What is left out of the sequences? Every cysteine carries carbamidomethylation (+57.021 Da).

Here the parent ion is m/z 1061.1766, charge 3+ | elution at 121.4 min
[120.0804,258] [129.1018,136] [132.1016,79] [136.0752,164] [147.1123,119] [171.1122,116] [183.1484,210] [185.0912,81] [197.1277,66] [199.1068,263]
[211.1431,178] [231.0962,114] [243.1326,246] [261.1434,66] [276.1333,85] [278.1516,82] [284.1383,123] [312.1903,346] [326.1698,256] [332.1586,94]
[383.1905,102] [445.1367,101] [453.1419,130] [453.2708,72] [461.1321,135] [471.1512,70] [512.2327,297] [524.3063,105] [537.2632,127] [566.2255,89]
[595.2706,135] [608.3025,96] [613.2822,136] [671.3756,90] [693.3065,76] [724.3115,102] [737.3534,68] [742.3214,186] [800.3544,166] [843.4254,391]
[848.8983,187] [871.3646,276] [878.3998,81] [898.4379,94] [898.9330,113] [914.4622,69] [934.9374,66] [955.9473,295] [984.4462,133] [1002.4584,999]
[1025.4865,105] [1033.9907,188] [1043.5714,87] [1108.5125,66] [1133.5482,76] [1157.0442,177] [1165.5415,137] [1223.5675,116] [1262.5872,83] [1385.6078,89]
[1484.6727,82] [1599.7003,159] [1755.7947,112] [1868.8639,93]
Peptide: TPIPWLSSGEHVDYNVDVGIPLDGETEEL, probability 90%
Molecular formula: C142H213N33O50 | Calculated monoisotopic mass: 3180.5139 Da | Explained intensity: 43% | Bonds covered: 9 of 28 | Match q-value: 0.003 | Organism: Mus musculus
Ion assignments: 132.1016 -> y1, 261.1434 -> y2, 1002.4584 -> y9, 199.1068 -> b2, 312.1903 -> b3, 848.8983 -> b15++, 898.4379 -> b16++, 955.9473 -> b17++, 1033.9907 -> b19++, 243.1326 -> y2-H2O, 984.4462 -> y9-H2O, 1025.4865 -> b19-NH3++, 171.1122 -> a2, 326.1698 -> internal PLD, 383.1905 -> internal PLDG, 512.2327 -> internal PLDGE, 613.2822 -> internal PLDGET, 136.0752 -> immonium Y, 898.9330 -> b16++ iso1

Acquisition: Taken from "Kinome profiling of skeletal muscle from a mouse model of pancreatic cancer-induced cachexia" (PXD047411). Biological source: Mus musculus. Sample details: strain: C57BL/6J; material: quadriceps muscle; extract: multiplexed kinase inhibitor bead enrichment. Proteins were subjected to digestion with trypsin. MS/MS on Q Exactive HF, fragmentation by HCD.